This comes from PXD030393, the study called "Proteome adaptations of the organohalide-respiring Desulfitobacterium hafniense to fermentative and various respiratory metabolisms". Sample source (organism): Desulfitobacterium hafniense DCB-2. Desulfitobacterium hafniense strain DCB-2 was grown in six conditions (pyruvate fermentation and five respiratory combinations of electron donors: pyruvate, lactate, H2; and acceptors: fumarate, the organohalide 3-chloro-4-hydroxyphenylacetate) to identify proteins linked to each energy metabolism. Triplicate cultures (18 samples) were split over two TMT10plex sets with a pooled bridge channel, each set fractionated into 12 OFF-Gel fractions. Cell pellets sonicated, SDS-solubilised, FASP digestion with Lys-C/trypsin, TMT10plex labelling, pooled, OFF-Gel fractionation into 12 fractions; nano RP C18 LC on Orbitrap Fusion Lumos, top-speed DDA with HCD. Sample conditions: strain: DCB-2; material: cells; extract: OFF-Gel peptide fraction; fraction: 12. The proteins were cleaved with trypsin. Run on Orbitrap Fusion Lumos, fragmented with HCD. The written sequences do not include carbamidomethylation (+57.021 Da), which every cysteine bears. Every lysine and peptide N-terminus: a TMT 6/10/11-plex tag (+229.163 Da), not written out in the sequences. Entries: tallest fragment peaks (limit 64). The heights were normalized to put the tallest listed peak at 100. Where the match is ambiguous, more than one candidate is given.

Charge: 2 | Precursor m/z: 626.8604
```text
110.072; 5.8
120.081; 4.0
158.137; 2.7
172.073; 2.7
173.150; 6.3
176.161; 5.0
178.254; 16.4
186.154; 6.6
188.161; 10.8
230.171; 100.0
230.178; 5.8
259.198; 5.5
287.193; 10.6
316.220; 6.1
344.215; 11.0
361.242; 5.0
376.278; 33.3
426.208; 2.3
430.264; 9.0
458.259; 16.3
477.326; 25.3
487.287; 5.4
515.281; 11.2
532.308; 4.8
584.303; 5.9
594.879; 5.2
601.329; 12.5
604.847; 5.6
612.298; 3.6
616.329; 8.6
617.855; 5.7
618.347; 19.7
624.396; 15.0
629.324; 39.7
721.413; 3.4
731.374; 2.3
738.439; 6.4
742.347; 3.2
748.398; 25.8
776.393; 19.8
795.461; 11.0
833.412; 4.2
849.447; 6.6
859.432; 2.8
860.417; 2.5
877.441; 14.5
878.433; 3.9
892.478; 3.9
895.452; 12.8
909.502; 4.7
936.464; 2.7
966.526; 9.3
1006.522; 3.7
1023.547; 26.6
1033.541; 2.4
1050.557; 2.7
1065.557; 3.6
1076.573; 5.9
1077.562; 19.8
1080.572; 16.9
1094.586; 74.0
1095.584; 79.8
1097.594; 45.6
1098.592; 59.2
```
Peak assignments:
  376.278 y1
  477.326 y2
  624.396 y3
  738.439 y4
  795.461 y5
  909.502 y6
  966.526 y7
  287.193 b1
  344.215 b2
  458.259 b3
  515.281 b4
  629.324 b5
  776.393 b6
  877.441 b7
  721.413 y4-NH3
  892.478 y6-NH3
  612.298 b5-NH3
  859.432 b7-H2O
  860.417 b7-NH3
  259.198 a1
  316.220 a2
  430.264 a3
  487.287 a4
  601.329 a5
  748.398 a6
  849.447 a7
  617.855 precursor-H2O²⁺
  618.347 precursor-NH3²⁺
  120.081 imm F
  230.171 whole tag
Assignment: GGNGNFTK (very high)
Elemental formula: C49[13C]8H91N13[15N]2O16
Calculated mass: 1251.6977 Da
Matched intensity: 49%
From protein: DUF554 domain-containing protein (Dhaf_4952, B8G0K8)
Protein positions: 92-99
Residues whose order the peaks leave open: none